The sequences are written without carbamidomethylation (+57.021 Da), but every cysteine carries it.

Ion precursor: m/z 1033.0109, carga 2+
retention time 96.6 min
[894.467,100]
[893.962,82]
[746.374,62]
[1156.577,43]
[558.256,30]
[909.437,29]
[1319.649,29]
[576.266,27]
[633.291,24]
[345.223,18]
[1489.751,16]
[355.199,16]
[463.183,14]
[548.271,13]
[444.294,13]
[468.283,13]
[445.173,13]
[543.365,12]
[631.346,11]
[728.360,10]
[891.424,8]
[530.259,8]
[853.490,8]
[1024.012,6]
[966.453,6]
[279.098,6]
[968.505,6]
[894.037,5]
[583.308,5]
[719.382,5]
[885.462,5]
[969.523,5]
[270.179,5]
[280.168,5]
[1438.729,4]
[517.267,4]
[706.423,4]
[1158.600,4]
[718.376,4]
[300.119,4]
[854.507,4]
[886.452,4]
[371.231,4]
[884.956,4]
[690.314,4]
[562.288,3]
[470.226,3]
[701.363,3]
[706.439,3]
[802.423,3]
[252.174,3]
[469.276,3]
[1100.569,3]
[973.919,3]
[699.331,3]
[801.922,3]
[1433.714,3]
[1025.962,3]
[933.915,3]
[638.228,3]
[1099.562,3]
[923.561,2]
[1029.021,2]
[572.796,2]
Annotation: 345.223 y3 +LGR; 444.294 y4 +V; 543.365 y5 +V; 706.423 y6 +Y; 853.490 y7 +F; 1099.562 y9 +MD; 1156.577 y10 +G; 1319.649 y11 +Y; 1489.751 y13 +GI; 801.922 y14²⁺ +I; 893.962 y16²⁺ +PS; 279.098 b2 +YD; 463.183 b4 +PS; 576.266 b5 +I; 633.291 b6 +G; 746.374 b7 +I; 909.437 b8 +Y; 966.453 b9 +G; 884.956 y16-H2O²⁺; 885.462 y16-NH3²⁺; 445.173 b4-H2O; 558.256 b5-H2O; 728.360 b7-H2O; 891.424 b8-H2O; 548.271 a5; 718.376 a7; 1024.012 precursor-H2O²⁺; 300.119 int DPS; 355.199 int PSIG; 371.231 int SIGI; 468.283 int PSIGI; 631.346 int PSIGIY; 802.423 y14²⁺+i; 894.467 y16²⁺+i; 1100.569 y9+i
Possible sequences:
1. YDPSIGIYGMDFYVVLGR - high
Modified residues: none
Chemical formula: C97H141N21O27S
Calculated mass: 2064.0026 Da
Error: +2.2 ppm
Observed mass: 2064.007 Da
Order not shown by the fragments: Y1-D2, P3-S4, M10-D11, L16-R18

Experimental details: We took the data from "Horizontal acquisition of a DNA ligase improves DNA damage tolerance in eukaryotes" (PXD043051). Sample organism: Adineta vaga. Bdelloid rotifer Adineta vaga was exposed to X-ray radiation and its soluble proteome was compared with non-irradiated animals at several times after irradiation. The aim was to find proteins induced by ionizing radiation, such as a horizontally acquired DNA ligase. Conditions of this sample: material: whole animal soluble protein extract. Cleavage enzyme: trypsin. The spectra were recorded on timsTOF Pro.